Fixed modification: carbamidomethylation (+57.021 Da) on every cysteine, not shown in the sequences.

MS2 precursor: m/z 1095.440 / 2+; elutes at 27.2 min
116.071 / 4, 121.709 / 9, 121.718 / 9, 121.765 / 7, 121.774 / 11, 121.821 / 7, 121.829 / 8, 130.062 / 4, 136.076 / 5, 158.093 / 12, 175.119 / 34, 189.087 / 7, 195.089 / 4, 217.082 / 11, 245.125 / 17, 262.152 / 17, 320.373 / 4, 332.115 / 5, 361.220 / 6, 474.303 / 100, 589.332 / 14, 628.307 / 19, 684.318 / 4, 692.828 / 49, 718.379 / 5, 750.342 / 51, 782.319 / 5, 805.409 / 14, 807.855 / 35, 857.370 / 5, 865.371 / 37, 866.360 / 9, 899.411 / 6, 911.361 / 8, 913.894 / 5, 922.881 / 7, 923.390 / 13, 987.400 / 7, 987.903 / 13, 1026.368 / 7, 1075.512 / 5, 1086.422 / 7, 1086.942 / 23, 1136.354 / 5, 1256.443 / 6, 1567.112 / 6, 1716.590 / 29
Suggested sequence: SEEDDDDEYMRSEDIVSR
Reliability: confident
Next best: none in contention
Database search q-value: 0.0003
Residues whose order the peaks leave open: S1-E2, Y9-R11
Explained peaks: 474.30 y4; 750.34 y12++; 692.83 y11++; 865.37 y14++; 807.86 y13++; 175.12 y1; 1716.59 b14; 1086.94 precursor-NH3++; 628.31 y10++; 262.15 y2; 245.13 y2-NH3; 589.33 y5; 805.41 y7; 987.90 y16++ M+1; 923.39 y15++ M+1; 158.09 y1-NH3; 217.08 b2; 189.09 a2; 922.88 y15++; 1086.42 precursor-H2O++; 987.40 y16++; 361.22 y3; 913.89 y15-H2O++; 136.08 immonium Y; 718.38 y6; 1075.51 y9-NH3; 684.32 y11-NH3++

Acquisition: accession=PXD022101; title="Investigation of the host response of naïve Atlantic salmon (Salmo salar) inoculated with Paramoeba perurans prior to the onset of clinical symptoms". Sample source (organism): Salmo salar. Sample conditions: material: blood serum. The enzyme used for digestion was trypsin. Recorded with HCD fragmentation (instrument: Q Exactive).